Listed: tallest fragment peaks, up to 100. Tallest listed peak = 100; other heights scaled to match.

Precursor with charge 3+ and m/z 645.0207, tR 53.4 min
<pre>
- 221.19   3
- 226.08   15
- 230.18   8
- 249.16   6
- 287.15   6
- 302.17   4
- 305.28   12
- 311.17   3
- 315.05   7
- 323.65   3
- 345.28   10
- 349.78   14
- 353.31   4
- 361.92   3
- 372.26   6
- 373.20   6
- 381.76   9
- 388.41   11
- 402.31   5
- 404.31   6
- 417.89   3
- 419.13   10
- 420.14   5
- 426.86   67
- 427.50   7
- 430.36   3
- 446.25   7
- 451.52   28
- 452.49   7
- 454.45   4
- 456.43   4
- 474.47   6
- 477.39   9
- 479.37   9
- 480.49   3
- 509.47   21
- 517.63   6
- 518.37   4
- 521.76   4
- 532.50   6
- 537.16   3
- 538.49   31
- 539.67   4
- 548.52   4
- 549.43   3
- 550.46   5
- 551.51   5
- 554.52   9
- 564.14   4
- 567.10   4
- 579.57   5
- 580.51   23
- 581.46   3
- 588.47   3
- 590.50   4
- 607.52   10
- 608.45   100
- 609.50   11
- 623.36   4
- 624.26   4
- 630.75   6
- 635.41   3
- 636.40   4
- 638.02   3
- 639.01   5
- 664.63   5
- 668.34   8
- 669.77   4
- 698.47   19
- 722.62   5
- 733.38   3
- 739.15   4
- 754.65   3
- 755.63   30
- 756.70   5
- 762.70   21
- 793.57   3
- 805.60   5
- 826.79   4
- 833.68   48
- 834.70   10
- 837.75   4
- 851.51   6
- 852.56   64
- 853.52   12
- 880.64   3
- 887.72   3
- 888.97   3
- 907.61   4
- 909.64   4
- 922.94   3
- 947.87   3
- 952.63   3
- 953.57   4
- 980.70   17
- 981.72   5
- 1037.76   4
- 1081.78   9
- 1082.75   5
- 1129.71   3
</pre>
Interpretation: [TMTpro]-FGVPGAFTPGC[Carbamidomethyl]SK[TMTpro]
Reliability: very high, 99%
Modified residues: a TMTpro tag on the N-terminus, carbamidomethylation on C11 and a TMTpro tag on K13
Precursor mass error: -1.1 ppm
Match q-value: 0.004
Protein match: Peroxiredoxin-5, mitochondrial (Prdx5, P99029)
Species: Mus musculus
Neutral mass: 1932.040 Da
Residues whose order the peaks leave open: F1-G2, P4-G5
Peak annotations:
349.78 y(3)++
426.86 y(5)++
451.52 y(1)
477.39 y(6)++
509.47 b(2)
538.49 y(2)
539.67 y(2) iso1
580.51 a(3)
608.45 b(3)
609.50 b(3) iso1
698.47 y(3) or b(11)++
755.63 y(4)
756.70 y(4) iso1
762.70 b(5)
833.68 b(6)
834.70 b(6) iso1
852.56 y(5)
853.52 y(5) iso1
953.57 y(6)
980.70 b(7)
981.72 b(7) iso1
1081.78 b(8)

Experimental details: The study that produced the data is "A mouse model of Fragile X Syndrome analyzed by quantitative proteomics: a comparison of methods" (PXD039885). Species of origin: Mus musculus. Conditions of this sample: material: cerebellum; tmt mix: wild type and Fmr1 knockout. The enzyme used for digestion was trypsin. Which instrument and fragmentation? Orbitrap Eclipse and HCD. Fragments were measured at unit resolution, so match them within 0.5 m/z.